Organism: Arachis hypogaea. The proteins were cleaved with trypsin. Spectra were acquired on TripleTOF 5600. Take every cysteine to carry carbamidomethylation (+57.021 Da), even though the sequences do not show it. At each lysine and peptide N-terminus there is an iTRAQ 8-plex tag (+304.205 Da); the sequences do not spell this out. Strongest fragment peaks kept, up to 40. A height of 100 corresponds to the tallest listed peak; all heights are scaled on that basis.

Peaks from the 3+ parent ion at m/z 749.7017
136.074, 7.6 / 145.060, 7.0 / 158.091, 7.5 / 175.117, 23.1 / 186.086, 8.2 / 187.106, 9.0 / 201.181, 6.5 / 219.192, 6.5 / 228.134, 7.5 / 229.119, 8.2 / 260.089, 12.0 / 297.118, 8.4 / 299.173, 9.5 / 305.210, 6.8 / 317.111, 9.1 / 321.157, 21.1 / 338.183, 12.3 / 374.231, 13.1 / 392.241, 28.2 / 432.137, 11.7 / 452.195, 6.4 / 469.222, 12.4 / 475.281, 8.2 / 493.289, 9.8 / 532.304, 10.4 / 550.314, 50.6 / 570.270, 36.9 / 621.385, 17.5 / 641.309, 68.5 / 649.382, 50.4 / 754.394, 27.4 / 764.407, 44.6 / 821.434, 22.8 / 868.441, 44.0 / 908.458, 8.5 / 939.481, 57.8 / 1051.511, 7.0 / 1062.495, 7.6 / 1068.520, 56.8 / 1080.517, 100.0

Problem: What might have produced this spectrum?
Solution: STGVDGSGDVEANLATMYR, probability 0.99

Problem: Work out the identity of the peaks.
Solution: 1080.52 [b9], 641.31 [y5], 939.48 [y8], 1068.52 [y9], 550.31 [b3], 649.38 [b4], 764.41 [b5], 868.44 [y7], 570.27 [y4], 392.24 [b1], 754.39 [y6], 175.12 [y1], 821.43 [b6], 321.16 [y5²⁺], 621.39 [a4], 469.22 [y3], 338.18 [y2], 260.09 [internal-DGS], 532.30 [b3-H2O], 493.29 [b2], 299.17 [internal-ANL], 317.11 [internal-DGSG], 908.46 [b7], 186.09 [internal-AN], 229.12 [internal-VE], 475.28 [b2-H2O], 136.07 [imm. Y], 1062.50 [b9-H2O], 158.09 [y1-NH3], 228.13 [internal-NL], 145.06 [internal-GS], 305.21 [tag ion], 452.20 [y3-NH3]